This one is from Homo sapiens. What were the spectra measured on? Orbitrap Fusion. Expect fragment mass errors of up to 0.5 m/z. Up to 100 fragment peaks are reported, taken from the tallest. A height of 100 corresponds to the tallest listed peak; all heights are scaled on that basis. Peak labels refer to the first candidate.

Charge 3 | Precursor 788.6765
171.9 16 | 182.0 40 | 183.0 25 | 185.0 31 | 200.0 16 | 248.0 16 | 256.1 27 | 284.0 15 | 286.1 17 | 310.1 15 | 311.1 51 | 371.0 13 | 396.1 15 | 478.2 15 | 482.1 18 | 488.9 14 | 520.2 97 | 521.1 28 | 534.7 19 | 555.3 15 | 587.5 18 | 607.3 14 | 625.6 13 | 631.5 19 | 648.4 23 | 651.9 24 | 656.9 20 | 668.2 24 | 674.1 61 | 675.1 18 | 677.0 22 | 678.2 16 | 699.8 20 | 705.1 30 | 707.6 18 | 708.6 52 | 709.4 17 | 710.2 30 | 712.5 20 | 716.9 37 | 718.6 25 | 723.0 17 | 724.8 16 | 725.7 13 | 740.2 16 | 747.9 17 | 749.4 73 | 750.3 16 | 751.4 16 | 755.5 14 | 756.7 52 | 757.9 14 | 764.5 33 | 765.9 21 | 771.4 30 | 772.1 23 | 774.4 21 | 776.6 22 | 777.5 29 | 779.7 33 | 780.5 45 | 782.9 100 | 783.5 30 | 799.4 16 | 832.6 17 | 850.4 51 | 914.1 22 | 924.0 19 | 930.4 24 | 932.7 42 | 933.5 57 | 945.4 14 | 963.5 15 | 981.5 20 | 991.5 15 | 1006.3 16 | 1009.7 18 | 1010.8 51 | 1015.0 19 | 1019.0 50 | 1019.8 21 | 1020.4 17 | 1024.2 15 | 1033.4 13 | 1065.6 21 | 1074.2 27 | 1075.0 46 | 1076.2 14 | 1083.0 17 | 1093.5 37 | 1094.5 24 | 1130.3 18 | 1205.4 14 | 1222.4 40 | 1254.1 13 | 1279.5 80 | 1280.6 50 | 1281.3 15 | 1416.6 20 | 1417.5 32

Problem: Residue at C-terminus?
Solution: Arginine [R].

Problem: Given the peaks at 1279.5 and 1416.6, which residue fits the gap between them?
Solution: The spacing of 137.1 matches histidine (H), whose residue mass is 137.1.

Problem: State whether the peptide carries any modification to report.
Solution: Yes; a heavy SILAC label on R21.

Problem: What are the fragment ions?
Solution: 185.0 = y1, 200.0 = b2, 286.1 = y2, 310.1 = b3-H2O, 311.1 = b3-NH3, 482.1 = b5-H2O, 520.2 = y4, 521.1 = y4 isotope, 648.4 = y5, 708.6 = y12++, 749.4 = y6, 750.3 = y6 isotope, 757.9 = b14++, 774.4 = y13++, 782.9 = prec-H2O+++, 850.4 = y7, 932.7 = y16++, 1019.0 = y18++, 1083.0 = y19++, 1093.5 = y9, 1094.5 = y9 isotope, 1222.4 = y10, 1279.5 = y11, 1280.6 = y11 isotope, 1416.6 = y12

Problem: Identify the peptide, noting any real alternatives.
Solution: QAQGDSTEMHGENETTQPHTR[Label:13C(6)15N(4)] [high, 99%]

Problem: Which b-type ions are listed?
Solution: b2 and b14.

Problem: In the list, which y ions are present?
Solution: y1, y2, y4, y5, y6, y7, y9, y10, y11, y12, y13, y16, y18 and y19.